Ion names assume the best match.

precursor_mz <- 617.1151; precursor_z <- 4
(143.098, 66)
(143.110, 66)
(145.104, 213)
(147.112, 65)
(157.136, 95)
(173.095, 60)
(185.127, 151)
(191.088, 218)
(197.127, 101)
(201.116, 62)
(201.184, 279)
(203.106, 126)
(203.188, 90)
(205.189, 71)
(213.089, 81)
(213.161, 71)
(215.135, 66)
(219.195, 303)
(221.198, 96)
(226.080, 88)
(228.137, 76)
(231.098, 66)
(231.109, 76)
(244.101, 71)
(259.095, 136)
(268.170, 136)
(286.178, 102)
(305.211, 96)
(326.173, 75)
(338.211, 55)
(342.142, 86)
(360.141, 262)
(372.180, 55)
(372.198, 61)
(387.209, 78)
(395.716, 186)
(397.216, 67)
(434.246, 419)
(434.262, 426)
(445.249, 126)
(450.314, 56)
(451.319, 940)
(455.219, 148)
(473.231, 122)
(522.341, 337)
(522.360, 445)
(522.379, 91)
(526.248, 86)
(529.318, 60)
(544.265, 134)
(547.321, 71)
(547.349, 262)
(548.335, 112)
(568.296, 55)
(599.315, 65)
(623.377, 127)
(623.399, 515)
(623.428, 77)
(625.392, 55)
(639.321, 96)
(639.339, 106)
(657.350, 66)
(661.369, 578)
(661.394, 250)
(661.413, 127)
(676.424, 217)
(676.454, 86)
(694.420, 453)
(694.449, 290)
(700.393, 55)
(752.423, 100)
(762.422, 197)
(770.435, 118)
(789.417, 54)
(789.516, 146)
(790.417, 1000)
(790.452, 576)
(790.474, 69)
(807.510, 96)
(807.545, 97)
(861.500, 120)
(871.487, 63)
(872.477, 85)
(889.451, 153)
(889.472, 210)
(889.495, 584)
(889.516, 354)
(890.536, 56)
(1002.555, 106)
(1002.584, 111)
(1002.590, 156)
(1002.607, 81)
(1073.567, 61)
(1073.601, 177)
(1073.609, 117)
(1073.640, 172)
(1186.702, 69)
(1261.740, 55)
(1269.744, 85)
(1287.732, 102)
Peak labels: 451.319 y1 +K(+304.21), 522.360 y2 +A, 623.399 y3 +T, 694.449 y4 +A, 807.510 y5 +L, 434.262 b1 +(+304.21)-E, 547.349 b2 +L, 661.394 b3 +N, 790.417 b4 +E, 889.495 b5 +V, 1002.584 b6 +I, 1073.609 b7 +A, 1186.702 b8 +L, 1287.732 b9 +T, 676.424 y4-H2O, 789.516 y5-H2O, 1261.740 y9-H2O, 871.487 b5-H2O, 872.477 b5-NH3, 1269.744 b9-H2O, 861.500 a5, 286.178 internal ALT, 360.141 internal TEE, 372.180 internal EEL, 305.211 tag ion
Possible identities:
1. (+304.21)-ELNEVIALTEELLATAK(+304.21), probability 99%
Mods: an iTRAQ 8-plex tag on the N-terminus and an iTRAQ 8-plex tag on K17
Formula: C96[13C]14H189N25[15N]2O35
Calculated mass: 2464.4250 Da
Bond coverage: 14 of 16
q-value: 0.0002
Protein: Survival of motor neuron-related-splicing factor 30 (Ahy_A01g000607, A0A445EKP3)
Protein positions: 45-61
Species: Arachis hypogaea
Precursor neutral mass: 2464.431 Da
Residues whose order the peaks leave open: E10-L12

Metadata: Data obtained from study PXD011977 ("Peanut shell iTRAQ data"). The origin of the sample is Arachis hypogaea. Experimental condition: run type: fraction series; material: shell; extract: high-pH reversed-phase peptide fraction; itraq channels: mixed treatment conditions. The sample was digested using trypsin. The instrument was TripleTOF 5600.